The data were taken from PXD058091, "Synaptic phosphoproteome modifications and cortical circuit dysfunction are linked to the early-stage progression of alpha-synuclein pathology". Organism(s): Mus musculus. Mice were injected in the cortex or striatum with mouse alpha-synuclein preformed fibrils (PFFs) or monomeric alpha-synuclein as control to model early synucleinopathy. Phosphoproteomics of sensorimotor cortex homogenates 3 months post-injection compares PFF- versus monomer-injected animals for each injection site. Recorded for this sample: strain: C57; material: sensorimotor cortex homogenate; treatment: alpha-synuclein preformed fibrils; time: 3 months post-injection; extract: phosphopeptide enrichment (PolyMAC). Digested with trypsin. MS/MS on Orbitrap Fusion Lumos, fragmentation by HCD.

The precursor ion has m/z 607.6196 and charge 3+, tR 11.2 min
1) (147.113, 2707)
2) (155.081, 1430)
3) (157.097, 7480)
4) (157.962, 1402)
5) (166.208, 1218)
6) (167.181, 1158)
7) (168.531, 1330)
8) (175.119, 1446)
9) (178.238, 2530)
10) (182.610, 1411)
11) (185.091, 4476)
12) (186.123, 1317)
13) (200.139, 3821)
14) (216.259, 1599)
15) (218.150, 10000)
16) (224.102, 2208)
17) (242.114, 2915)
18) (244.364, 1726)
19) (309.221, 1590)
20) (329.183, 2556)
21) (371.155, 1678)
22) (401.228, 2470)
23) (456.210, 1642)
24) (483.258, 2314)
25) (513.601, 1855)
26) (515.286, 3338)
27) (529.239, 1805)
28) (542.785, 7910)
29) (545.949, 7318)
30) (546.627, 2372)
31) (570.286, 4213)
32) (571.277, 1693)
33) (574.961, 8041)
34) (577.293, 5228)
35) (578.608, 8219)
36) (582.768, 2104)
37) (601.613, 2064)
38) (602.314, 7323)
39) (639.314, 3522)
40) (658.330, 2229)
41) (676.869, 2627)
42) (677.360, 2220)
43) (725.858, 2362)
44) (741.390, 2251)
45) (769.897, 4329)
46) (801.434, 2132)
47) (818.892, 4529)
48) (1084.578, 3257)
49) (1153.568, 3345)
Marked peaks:
y1 147.113
y2 218.150
y5 515.286
y6 602.314
y8 801.434
y8 2+ 401.228
y11 1084.578
y11 2+ 542.785
y14 2+ 725.858
y16 2+ 818.892
y17 3+ 578.608
b2 185.091
b3 242.114
b4 371.155
b6 570.286
y2-H2O 200.139
y3-H2O 329.183
y12-H3PO4 1153.568
y12-H3PO4 2+ 577.293
y14-H3PO4 2+ 676.869
y15-H3PO4 2+ 741.390
y16-H3PO4 2+ 769.897
b3-H2O 224.102
b7-H3PO4 639.314
a2 157.097
precursor-H3PO4 3+ 574.961
precursor-H2O 3+ 601.613
internal-PG 155.081
internal-PGEAK 483.258
Top candidate: SPGEAKS(ph)PGEAKSPAEAK, probability 99%
Modified residues: phosphorylation on S7; Elemental formula: C73H122N21O31P; Monoisotopic mass: 1819.8353 Da; Precursor mass error: +0.9 ppm; Intensity explained: 75%; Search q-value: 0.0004; Protein match: Neurofilament heavy polypeptide (Nefh, P19246); Precursor neutral mass: 1819.837 Da; Order not shown by the fragments: A5-K6, P8-E10, A11-K12, P14-E16